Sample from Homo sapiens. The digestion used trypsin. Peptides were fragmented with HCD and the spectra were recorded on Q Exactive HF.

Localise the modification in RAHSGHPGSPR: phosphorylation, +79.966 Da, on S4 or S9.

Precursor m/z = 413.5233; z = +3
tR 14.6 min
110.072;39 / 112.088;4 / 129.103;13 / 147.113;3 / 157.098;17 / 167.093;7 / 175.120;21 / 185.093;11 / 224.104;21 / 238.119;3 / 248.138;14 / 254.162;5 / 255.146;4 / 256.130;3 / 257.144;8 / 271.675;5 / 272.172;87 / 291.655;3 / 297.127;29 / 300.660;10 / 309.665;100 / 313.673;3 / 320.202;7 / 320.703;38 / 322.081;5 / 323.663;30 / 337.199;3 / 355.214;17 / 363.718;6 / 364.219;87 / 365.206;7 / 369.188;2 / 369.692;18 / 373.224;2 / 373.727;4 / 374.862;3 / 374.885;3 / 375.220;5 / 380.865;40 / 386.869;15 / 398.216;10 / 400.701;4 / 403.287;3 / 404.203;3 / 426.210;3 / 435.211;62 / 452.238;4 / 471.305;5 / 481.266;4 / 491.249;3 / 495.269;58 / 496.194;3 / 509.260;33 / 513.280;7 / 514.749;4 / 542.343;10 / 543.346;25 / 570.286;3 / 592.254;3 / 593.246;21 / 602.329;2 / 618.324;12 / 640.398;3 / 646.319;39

The modification lies on S9, hence RAHSGHPGS[Phospho]PR. The assignment to S9 agrees with b_6^2 at 323.663, b_5 at 509.260 and b_6 at 646.319, while the assignment to S4 does not.

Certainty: near certain, 99%
Peak assignments: 272.172 (y_2), 435.211 (b_4-NH3), 495.269 (y_5-H3PO4), 380.865 (parent-H3PO4^3), 110.072 (Imm-H), 646.319 (b_6), 509.260 (b_5), 323.663 (b_6^2), 297.127 (y_5^2), 593.246 (y_5), 175.120 (y_1), 248.138 (y_5-H3PO4^2), 618.324 (a_6), 398.216 (y_4-H3PO4), 365.206 (b_3), 254.162 (y_2-H2O), 322.081 (int. PGS[Phospho]), 400.701 (b_8^2), 452.238 (b_4), 481.266 (a_5), 255.146 (y_2-NH3), 112.088 (Imm-R-NH3), 496.194 (y_4), 491.249 (b_5-H2O)